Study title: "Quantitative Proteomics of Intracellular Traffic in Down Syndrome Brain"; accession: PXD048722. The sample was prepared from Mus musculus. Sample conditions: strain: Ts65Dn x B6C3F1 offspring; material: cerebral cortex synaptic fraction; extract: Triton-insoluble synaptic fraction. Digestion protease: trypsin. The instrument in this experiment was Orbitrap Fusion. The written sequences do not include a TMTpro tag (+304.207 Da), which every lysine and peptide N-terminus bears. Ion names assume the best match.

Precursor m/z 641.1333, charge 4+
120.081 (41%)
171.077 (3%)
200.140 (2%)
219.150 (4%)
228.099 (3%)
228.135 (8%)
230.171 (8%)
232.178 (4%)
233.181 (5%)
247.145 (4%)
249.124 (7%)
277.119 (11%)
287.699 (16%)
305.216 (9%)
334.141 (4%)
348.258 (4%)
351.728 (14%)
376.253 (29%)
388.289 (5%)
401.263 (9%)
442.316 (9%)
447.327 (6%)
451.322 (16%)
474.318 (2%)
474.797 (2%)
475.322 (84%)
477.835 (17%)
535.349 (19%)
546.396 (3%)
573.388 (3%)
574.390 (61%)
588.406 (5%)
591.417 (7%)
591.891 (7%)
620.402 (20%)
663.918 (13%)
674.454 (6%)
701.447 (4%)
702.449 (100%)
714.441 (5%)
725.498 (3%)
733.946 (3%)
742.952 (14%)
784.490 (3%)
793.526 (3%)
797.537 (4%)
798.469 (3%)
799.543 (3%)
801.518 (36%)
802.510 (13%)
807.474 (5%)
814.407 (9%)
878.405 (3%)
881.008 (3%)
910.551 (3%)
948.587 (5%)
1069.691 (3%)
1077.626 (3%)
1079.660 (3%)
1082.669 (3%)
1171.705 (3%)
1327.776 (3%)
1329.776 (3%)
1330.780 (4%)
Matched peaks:
451.322,y1
442.316,y2^2
477.835,y3^2
1069.691,y4
535.349,y4^2
591.891,y5^2
620.402,y6^2
663.918,y7^2
714.441,y8^2
742.952,y9^2
807.474,y10^2
881.008,y11^2
376.253,b1
475.322,b2
574.390,b3
702.449,b4
801.518,b5
948.587,b6
1077.626,b7
733.946,y9-H2O^2
798.469,y10-H2O^2
784.490,b5-NH3
348.258,a1
447.327,a2
546.396,a3
674.454,a4
200.140,VQ-CO internal
219.150,VF-CO internal
228.135,VQ internal
247.145,VF internal
249.124,FE-CO internal
277.119,FE internal
334.141,FEG internal
120.081,imm(F)
305.216,intact tag
Call: AVVQVFEGTSGIDAKK (high)
Modifications: only the fixed ones; Chemical formula: C97[13C]21H196N22[15N]6O33; Precursor error: -0.2 ppm; Bond coverage: 15 of 15; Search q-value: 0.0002; From protein: V-type proton ATPase subunit B, brain isoform (Atp6v1b2, P62814); Species: Mus musculus; Precursor neutral mass: 2560.504 Da; Order not shown by the fragments: none